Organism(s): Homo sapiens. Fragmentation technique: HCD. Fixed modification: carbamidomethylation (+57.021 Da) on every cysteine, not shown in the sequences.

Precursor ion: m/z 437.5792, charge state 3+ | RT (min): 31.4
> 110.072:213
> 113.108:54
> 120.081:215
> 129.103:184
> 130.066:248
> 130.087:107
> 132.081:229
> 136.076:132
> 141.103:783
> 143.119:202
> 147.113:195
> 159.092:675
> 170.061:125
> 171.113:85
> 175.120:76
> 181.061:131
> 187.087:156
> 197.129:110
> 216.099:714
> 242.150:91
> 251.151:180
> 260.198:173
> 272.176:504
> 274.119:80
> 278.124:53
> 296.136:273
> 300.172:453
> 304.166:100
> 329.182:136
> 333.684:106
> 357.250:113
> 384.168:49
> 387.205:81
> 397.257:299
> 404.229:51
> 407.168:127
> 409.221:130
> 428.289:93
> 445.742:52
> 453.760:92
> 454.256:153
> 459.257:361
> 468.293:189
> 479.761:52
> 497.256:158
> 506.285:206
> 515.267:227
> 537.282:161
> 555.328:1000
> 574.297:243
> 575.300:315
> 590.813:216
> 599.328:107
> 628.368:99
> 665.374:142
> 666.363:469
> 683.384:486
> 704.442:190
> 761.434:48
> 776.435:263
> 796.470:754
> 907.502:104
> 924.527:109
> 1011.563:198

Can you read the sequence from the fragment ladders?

With a charge of 3+, the precursor at m/z 437.5792 amounts to 1309.716 Da as a neutral molecule.

y ions read from the C-terminal end; the starting point is water plus a proton (19.018):
y1 147.113: +128.095 = K
y2 260.198: +113.085 = L/I
y3 397.257: +137.059 = H
y4 468.293: +71.036 = A
y5 555.328: +87.035 = S
y6 683.384: +128.056 = Q
y7 796.470: +113.086 = L/I
y8 924.527: +128.057 = Q
y9 1011.563: +87.036 = S
Difference between MH+ and the last y ion: 299.16 = maybe L/I + W; order not shown

b ladder, starting at 1.007 for a proton, read from the N-terminus:
b2 300.172: +299.165 = maybe L/I + W; order not shown
b3 387.205: +87.033 = S
b4 515.267: +128.062 = Q

From these steps alone: (299.165 Da)SQLQSAHLK. Leu and Ile weigh the same, so both are written L.

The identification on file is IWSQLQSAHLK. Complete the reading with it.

IW accounts for the 299.165 gap (calc. 299.163).
Whole peptide: calculated 1309.714 Da, measured 1309.716.

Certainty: 99%
Fragment annotation: 147.113 -> y1, 260.198 -> y2, 397.257 -> y3, 468.293 -> y4, 555.328 -> y5, 683.384 -> y6, 796.470 -> y7, 924.527 -> y8, 1011.563 -> y9, 506.285 -> y9++, 599.328 -> y10++, 300.172 -> b2, 387.205 -> b3, 515.267 -> b4, 129.103 -> y1-H2O, 130.087 -> y1-NH3, 665.374 -> y6-H2O, 666.363 -> y6-NH3, 333.684 -> y6-NH3++, 907.502 -> y8-NH3, 453.760 -> y8-H2O++, 454.256 -> y8-NH3++, 590.813 -> y10-NH3++, 497.256 -> b4-H2O, 574.297 -> b10-NH3++, 272.176 -> a2, 216.099 -> int(SQ), 242.150 -> int(QL), 251.151 -> int(HL), 274.119 -> int(WS), 278.124 -> int(SAH-H2O), 296.136 -> int(SAH), 329.182 -> int(SQL), 409.221 -> int(SAHL), 110.072 -> imm. H, 159.092 -> imm. W